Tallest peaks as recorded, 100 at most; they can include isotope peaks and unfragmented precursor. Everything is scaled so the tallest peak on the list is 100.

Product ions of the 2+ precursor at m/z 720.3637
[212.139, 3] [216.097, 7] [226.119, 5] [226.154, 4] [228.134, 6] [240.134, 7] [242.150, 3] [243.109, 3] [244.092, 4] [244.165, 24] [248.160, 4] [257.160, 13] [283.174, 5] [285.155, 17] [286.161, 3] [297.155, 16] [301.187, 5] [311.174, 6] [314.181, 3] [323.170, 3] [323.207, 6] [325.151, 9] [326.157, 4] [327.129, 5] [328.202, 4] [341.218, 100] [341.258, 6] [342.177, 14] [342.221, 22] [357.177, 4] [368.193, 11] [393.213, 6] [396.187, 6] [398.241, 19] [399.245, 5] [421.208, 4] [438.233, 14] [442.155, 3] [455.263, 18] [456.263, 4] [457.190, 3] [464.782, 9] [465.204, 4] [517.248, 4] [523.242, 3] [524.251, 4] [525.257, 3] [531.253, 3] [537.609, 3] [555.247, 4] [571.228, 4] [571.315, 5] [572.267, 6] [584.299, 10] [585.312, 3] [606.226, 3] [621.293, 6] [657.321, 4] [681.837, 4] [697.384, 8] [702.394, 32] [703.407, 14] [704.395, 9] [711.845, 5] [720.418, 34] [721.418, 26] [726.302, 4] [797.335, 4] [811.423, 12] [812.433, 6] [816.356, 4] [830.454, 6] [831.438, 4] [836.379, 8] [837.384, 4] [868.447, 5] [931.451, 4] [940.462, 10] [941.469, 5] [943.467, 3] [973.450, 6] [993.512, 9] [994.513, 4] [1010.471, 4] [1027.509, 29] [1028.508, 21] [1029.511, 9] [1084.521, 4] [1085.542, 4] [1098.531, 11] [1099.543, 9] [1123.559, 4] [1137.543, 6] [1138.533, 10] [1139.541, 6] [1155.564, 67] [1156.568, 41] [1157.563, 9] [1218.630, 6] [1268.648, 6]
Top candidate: [Carbamidomethyl]-GGIGASENLENPPK
How sure: 75%
Next best: something else (25%)
Peak assignments: y2 (244.17); y3 (341.22); y4 (455.26); y5 (584.30); y6 (697.38); y7 (811.42); y8 (940.46); y9 (1027.51); y10 (1098.53); y11 (1155.56); y12 (1268.65); b3 (285.16); b4 (342.18); y2-18 (226.15); y3-18 (323.21); y4-17 (438.23); y9-17 (1010.47); y11-18 (1137.54); y11-17 (1138.53); b8-17 (726.30); a3 (257.16); a4 (314.18); p-17^2 (711.85); internal-GAS (216.10); internal-NL (228.13); internal-IGA (242.15); internal-EN (244.09); internal-ENL (357.18); b3 13C (286.16); y3 13C (342.22); y4 13C (456.26); y7 13C (812.43); y8 13C (941.47); y9 13C (1028.51); y9 13C2 (1029.51); y10 13C (1099.54); y11-17 13C (1139.54); y11 13C (1156.57); y11 13C2 (1157.56)

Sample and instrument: Organism of origin: Homo sapiens. Sample details: strain: HEK293T; material: cells; genotype: wild type. Peptides were generated by digestion with trypsin. Instrument used: Q Exactive. Fragmentation used: HCD.